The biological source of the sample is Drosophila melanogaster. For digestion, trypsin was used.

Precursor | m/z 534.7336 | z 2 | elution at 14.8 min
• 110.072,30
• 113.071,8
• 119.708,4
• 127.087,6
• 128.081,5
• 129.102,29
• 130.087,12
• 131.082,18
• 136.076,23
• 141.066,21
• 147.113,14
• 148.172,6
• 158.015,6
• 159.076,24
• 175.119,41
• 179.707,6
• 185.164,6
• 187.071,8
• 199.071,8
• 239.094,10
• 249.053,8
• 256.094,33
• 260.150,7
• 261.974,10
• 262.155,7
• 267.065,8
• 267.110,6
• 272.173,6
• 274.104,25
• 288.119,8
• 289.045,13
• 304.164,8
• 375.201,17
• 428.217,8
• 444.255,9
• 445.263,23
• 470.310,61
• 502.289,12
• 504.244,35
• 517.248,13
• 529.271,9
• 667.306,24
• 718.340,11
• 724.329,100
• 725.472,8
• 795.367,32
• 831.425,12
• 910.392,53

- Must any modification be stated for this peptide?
  No, nothing to report.

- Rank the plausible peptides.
  GTDAGYEAER
Conf.: near certain

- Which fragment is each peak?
  y1 (175.119) | y2 (304.164) | y3 (375.201) | y4 (504.244) | y5 (667.306) | y6 (724.329) | y7 (795.367) | y8 (910.392) | b2 (159.076) | b3 (274.104) | b2-H2O (141.066) | b3-H2O (256.094) | a2 (131.082) | internal-DA (187.071) | internal-TDA (288.119) | immonium Y (136.076)

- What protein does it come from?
  Trifunctional enzyme subunit alpha, mitochondrial (Mtpalpha, Q9V397), residues 327 to 336.

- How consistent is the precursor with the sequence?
  Calculation gives m/z 534.7333, hence an error of +0.6 ppm.

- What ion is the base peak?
  It is y6 at m/z 724.329: the last 6 residues (GYEAER), charge 1+.

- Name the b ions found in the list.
  b2 and b3.